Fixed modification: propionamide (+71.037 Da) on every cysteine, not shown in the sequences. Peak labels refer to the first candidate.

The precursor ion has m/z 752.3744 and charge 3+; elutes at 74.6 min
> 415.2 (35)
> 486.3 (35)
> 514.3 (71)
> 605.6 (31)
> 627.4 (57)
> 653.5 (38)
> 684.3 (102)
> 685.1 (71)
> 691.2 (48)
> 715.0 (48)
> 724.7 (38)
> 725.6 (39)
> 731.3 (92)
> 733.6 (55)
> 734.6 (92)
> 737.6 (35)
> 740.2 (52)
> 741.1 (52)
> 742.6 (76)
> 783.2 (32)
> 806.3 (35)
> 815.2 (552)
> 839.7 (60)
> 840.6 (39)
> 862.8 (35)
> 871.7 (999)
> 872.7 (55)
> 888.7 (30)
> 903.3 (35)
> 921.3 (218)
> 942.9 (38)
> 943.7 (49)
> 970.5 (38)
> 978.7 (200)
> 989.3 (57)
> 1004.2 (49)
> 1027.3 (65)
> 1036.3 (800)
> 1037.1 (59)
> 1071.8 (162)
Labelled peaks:
605.6	y10(2+)
684.3	y12(2+)
815.2	y14(2+)
871.7	y15(2+)
921.3	y16(2+)
978.7	y17(2+)
1036.3	y18(2+)
1071.8	y19(2+)
415.2	b4
514.3	b5
627.4	b6
Possible sequences:
1) LADDVLNM[Oxidation]GTAEEIKSYIEK	90%
Modified residues: oxidation on M8 | Chemical formula: C97H159N23O36S | Precursor error: -1.1 ppm | Explained intensity: 69% | Bond coverage: 8 of 19 | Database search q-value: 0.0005 | Order not shown by the fragments: N7-M8, G9-T10, A11-K20

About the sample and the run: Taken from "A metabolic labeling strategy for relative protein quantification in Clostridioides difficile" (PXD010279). The sample under study is from Clostridioides difficile 630. The study establishes 15N metabolic labeling for relative protein quantification in Clostridioides difficile 630Δerm. Cytosolic proteomes of cells grown in complex medium (BHI) and two minimal media (CDMM, CDCM), harvested in late exponential and early stationary phase in biological triplicates, were spiked with a 15N-labelled heavy standard and compared with label-free quantification (NSAF, LFQ). Cytosolic protein from sonicated cells, 14N sample mixed 1:1 with 15N heavy standard, SDS-PAGE with 10 gel slices, in-gel trypsin digestion, iRT peptides; nanoLC C18 80 min gradient, LTQ Orbitrap Velos Pro, top-20 DDA. The sample: strain: 630Δerm; material: cells; extract: cytosolic protein fraction; medium: brain heart infusion (BHI) complex medium; time: late exponential phase; internal standard: 15N-labelled cells grown on 15N-CDCM. The protease used was trypsin. Instrument = LTQ Orbitrap Velos; fragmentation = CID. Fragments were measured at unit resolution, so match them within 0.5 m/z.